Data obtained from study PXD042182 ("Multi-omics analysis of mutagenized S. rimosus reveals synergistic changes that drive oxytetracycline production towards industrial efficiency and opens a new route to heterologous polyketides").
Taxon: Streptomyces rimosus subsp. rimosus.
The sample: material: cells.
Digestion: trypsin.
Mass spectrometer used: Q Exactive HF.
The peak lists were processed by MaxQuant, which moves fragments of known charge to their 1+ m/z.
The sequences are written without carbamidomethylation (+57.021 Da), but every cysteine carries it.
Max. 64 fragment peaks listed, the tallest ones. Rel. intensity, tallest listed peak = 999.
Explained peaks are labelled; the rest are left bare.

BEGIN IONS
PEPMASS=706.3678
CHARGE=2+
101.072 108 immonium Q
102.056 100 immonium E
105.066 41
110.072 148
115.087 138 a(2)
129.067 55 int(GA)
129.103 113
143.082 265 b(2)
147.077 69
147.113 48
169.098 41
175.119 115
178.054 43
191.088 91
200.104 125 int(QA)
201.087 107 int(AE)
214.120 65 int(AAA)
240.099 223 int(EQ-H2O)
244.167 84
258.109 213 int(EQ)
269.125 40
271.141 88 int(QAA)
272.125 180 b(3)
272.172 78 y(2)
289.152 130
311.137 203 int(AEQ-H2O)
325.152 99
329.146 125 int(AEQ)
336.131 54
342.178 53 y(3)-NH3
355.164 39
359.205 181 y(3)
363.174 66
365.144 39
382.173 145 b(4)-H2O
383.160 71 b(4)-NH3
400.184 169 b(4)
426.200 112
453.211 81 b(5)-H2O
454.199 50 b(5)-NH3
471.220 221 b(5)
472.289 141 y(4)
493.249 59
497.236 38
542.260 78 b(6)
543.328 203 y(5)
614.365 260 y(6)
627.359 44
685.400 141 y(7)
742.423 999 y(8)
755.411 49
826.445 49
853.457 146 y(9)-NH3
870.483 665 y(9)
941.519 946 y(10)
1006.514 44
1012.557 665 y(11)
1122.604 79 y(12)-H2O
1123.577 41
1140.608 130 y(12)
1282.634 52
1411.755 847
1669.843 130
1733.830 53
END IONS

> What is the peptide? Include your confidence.
1. AAEQAAQGAAALSRP (99%)

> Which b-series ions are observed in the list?
b2, b3, b4, b5 and b6.

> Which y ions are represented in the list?
y2, y3, y4, y5, y6, y7, y8, y9, y10, y11 and y12.